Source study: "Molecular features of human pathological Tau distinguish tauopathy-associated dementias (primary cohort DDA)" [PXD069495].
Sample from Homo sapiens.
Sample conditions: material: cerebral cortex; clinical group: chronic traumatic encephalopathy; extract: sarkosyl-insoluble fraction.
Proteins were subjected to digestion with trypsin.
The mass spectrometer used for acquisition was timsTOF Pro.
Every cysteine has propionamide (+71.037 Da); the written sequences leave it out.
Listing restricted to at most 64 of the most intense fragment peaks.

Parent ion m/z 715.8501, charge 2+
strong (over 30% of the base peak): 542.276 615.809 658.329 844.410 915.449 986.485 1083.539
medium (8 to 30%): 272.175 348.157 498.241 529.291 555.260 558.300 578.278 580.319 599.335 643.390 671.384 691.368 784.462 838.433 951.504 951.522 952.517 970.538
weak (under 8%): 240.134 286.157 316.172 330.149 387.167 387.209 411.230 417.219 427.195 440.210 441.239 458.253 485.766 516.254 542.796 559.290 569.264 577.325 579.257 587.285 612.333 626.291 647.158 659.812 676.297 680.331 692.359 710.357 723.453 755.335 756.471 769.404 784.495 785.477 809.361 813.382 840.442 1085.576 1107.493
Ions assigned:
m/z 272.175: y2+
m/z 458.253: y3+
m/z 529.291: y4+
m/z 658.329: y5+
m/z 844.410: y6+
m/z 915.449: y7+
m/z 986.485: y8+
m/z 1083.539: y9+
m/z 542.276: y9++
m/z 615.809: y10++
m/z 348.157: b3+
m/z 516.254: b5+
m/z 587.285: b6+
m/z 330.149: b3-H2O+
m/z 427.195: b4-H2O+
m/z 498.241: b5-H2O+
m/z 569.264: b6-H2O+
m/z 559.290: a6+
m/z 240.134: int. PAA
m/z 387.167: int. AWE
m/z 555.260: int. PAAWE
Match: EAFPAAWEAWPR [confident, 99%]
Mods: none
Elemental formula: C69H91N17O17
Monoisotopic mass: 1429.6779 Da
Explained intensity: 61%
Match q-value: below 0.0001
Protein match: SH2 domain-containing protein 5 (SH2D5, Q6ZV89)
Species: Homo sapiens
Measured neutral mass: 1429.686 Da
Order not shown by the fragments: E1-A2, P11-R12
Probably mixed in: RQATTIIADNIIFLSDQTK, 3+, precursor 716.73. Ions: b5+ 558.300, y5+ 578.278, b6+ 671.384, y6+ 691.368, y7+ 838.433, y8+ 951.522, b9+ 970.538